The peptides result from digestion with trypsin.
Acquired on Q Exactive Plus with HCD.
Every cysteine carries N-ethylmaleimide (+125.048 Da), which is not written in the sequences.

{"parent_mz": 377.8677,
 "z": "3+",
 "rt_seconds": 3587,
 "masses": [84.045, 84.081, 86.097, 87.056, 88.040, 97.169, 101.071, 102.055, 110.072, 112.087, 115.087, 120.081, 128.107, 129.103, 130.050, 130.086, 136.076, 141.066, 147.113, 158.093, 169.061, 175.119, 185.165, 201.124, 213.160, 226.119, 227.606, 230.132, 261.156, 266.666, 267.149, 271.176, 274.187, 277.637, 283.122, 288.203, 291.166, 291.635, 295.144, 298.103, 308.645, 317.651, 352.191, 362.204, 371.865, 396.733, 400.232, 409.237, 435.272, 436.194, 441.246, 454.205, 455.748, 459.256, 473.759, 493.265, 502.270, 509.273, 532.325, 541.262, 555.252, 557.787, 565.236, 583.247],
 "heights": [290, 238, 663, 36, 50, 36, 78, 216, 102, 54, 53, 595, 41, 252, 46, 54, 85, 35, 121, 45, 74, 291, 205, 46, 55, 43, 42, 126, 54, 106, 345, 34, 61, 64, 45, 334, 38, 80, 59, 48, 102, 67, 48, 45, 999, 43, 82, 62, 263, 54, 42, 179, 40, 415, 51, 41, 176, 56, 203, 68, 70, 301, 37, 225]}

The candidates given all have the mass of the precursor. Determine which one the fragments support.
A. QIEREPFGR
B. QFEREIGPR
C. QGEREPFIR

(C)
Match counts for b and y ions: 2 for A, 2 for B and 8 for C.

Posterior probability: 0.99
Marked peaks:
imm(E-18): 84.045
imm(L/I): 86.097
a1: 101.071
imm(E): 102.055
imm(R-17): 112.087
imm(F): 120.081
a2: 158.093
b2-17: 169.061
y1: 175.119
b4-17^2: 227.606
y4^2: 266.666
y2-17: 271.176
y2: 288.203
b5-18^2: 291.635
b3-17: 298.103
prec-18^3: 371.865
y6-18^2: 400.232
y6^2: 409.237
y3: 435.272
b4-17: 454.205
y7^2: 473.759
y8-18^2: 493.265
y8^2: 502.270
y4: 532.325
b5-17: 583.247